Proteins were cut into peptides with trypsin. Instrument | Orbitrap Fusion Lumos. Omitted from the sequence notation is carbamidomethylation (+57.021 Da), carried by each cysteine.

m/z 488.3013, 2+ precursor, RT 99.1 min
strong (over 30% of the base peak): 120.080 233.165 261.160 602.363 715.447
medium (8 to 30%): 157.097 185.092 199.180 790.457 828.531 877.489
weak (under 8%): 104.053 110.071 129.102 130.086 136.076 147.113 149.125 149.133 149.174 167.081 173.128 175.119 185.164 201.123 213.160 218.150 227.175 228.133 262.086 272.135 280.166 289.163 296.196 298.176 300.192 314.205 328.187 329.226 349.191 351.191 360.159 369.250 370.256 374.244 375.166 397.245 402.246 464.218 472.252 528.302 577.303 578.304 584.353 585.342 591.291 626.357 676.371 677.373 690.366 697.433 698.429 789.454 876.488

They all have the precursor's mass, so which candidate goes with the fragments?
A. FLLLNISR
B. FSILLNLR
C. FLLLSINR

FLLLSINR, option C. Match counts for b and y ions: 6 for A, 3 for B and 8 for C.

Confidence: 99%
Annotated peaks: 175.119 y1, 289.163 y2, 402.246 y3, 602.363 y5, 715.447 y6, 828.531 y7, 261.160 b2, 374.244 b3, 272.135 y2-NH3, 472.252 y4-NH3, 584.353 y5-H2O, 585.342 y5-NH3, 697.433 y6-H2O, 233.165 a2, 173.128 internal-LS-CO, 199.180 internal-LL-CO, 201.123 internal-LS, 227.175 internal-LL, 228.133 internal-IN, 296.196 internal-LLS-H2O, 314.205 internal-LLS, 120.080 F immonium